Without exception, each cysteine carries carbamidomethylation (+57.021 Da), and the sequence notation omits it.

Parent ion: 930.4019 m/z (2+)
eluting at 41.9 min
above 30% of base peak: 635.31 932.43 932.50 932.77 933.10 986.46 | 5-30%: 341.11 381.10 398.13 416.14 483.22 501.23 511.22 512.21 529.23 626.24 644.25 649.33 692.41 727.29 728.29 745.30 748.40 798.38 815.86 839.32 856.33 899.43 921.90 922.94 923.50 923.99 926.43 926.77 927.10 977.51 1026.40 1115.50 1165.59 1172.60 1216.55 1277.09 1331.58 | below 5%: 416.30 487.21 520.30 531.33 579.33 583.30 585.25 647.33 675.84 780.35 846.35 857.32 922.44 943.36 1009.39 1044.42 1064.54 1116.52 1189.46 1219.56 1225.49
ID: ENS[Formyl]GIDTESTYPYEAR (low, 50%); or [Formyl]-ENSGIDTESTYPYEAR (very low, 20%); or [Formyl]-ENSGLDTESTYPYEAR (very low, 20%)
Assignments for the leading candidate:
341.11,b3-H2O
398.13,b4-H2O
416.14,b4
501.23,a5
511.22,b5-H2O
529.23,b5
626.24,b6-H2O
635.31,y5
644.25,b6
727.29,b7-H2O
745.30,b7
798.38,y6
856.33,b8-H2O
857.32,b8-NH3
899.43,y7
943.36,b9-H2O
986.46,y8
1044.42,b10-H2O
1115.50,y9
1216.55,y10
1225.49,b11
1331.58,y11

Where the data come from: Sample origin: Adineta vaga. Sample details: material: whole animal soluble protein extract. The proteins were cleaved with trypsin. Recorded on timsTOF Pro.